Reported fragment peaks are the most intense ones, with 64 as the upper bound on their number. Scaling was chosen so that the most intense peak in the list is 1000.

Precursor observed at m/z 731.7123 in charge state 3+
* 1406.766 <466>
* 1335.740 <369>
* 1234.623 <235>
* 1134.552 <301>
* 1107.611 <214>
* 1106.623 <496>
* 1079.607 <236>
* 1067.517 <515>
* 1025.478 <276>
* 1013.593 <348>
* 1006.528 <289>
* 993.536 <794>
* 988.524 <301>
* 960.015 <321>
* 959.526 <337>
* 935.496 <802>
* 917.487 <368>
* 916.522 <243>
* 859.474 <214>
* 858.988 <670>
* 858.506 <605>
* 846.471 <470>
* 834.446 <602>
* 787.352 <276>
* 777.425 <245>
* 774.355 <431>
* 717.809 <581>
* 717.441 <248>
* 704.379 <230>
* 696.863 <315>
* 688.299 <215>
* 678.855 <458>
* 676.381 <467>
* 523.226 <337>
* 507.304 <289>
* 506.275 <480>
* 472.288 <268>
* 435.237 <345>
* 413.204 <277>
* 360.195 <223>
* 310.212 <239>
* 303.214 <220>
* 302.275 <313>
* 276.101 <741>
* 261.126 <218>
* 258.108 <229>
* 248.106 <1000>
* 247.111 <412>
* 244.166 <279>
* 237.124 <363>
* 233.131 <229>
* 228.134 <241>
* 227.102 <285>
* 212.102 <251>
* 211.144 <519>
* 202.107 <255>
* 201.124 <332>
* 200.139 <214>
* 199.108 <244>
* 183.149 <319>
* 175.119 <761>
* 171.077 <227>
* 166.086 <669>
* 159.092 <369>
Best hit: TC(pam)SDPLVATQLFETALEKR
Probability correct: 75%
Alternative assignments: nothing close
Peaks accounted for:
175.119: y1+
248.106: a2+
276.101: b2+
303.214: y2+
310.212: int(PLV)
413.204: int(SDPL)
688.299: b6+
846.471: y7+
959.526: y17++
993.536: y8+
1106.623: y9+
1335.740: y11+
1406.766: y12+

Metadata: The material is from Ectocarpus siliculosus. Recorded for this sample: strain: Ec32; material: histones from isolated nuclei; extract: acid-extracted histones, SDS-PAGE gel band, protease digest. Proteins were subjected to digestion with trypsin. Fragment spectra were generated by HCD and measured on Q Exactive HF-X.